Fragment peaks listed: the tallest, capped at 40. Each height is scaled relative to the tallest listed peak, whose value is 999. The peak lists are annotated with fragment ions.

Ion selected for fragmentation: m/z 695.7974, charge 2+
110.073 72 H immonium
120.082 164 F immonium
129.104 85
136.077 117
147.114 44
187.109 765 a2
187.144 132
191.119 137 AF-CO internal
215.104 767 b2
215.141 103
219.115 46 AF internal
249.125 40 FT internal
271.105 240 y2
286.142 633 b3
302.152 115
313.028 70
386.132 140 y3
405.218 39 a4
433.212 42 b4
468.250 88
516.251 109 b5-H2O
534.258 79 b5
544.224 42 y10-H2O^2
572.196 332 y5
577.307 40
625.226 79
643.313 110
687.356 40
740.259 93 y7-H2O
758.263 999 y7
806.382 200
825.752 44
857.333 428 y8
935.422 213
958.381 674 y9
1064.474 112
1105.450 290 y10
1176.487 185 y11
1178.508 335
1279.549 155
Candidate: DVAFTVGEGEDHD
Certainty: confident
Protein: Peptidyl-prolyl cis-trans isomerase FKBP5 (FKBP5, Q13451)
Protein's organism: Homo sapiens
Precursor neutral mass: 1389.580 Da

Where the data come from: Organism of origin: Homo sapiens. For these spectra the fragmentation method was HCD.